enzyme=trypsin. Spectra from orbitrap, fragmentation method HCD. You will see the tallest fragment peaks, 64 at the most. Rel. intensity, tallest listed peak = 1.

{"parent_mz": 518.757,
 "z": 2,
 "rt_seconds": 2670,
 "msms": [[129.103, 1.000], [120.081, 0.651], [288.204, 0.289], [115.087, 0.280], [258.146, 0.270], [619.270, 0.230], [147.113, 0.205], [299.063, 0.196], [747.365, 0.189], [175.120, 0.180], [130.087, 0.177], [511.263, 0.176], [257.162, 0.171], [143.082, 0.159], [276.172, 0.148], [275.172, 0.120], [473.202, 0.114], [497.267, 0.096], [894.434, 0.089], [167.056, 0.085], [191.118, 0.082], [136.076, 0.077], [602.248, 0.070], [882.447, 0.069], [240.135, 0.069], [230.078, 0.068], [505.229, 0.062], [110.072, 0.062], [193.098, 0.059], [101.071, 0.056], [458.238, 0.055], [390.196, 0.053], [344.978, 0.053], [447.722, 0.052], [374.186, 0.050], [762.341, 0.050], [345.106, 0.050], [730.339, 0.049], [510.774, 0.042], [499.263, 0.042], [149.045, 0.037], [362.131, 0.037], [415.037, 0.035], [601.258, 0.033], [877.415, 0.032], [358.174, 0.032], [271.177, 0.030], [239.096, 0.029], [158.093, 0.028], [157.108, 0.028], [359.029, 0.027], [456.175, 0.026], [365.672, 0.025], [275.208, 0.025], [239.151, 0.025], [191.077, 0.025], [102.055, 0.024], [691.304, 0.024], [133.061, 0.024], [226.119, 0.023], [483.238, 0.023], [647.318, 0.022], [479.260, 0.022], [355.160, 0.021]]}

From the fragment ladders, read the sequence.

With a charge of 2+, the precursor at m/z 518.757 amounts to 1035.499 Da as a neutral molecule.

y ions, from the C-terminus, starting at water plus a proton (19.018):
y1 147.113: +128.095 = K
y2 275.172: +128.059 = Q
y3 390.196: +115.024 = D
y4 505.229: +115.033 = D
y5 619.270: +114.041 = N
y6 747.365: +128.095 = K
y7 894.434: +147.069 = F
Subtracting the last y ion from MH+: 142.07 = a gap consistent with A + A

b fragments, read from the N-terminus, starting with one proton (1.007):
b2 143.082: +142.075 = a gap consistent with A + A
b? 647.318: +504.236 = unidentified residues
b? 762.341: +115.023 = D
End of the b ladder to MH+ - H2O: 256.16 = tentatively K + Q, order unknown

These singly charged ions give only part of the sequence: [gap 142.075]FKNDDQK.

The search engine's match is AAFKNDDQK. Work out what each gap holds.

- AA: calculated 142.074, observed 142.075
Calculated mass 1035.499 Da; observed 1035.499 Da.

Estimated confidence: near certain
What each peak is: 101.07 = Q immonium, 115.09 = a2, 120.08 = F immonium, 129.10 = y1-18, 130.09 = y1-17, 143.08 = b2, 147.11 = y1, 230.08 = int ND, 257.16 = y2-18, 258.15 = y2-17, 275.17 = y2, 276.17 = int FK, 345.11 = int NDD, 358.17 = int KND, 365.67 = y6-17^2, 374.19 = y6^2, 390.20 = y3, 447.72 = y7^2, 473.20 = int KNDD, 483.24 = y8^2, 505.23 = y4, 601.26 = y5-18, 602.25 = y5-17, 619.27 = y5, 647.32 = b6, 730.34 = y6-17, 747.37 = y6, 762.34 = b7, 877.42 = y7-17, 894.43 = y7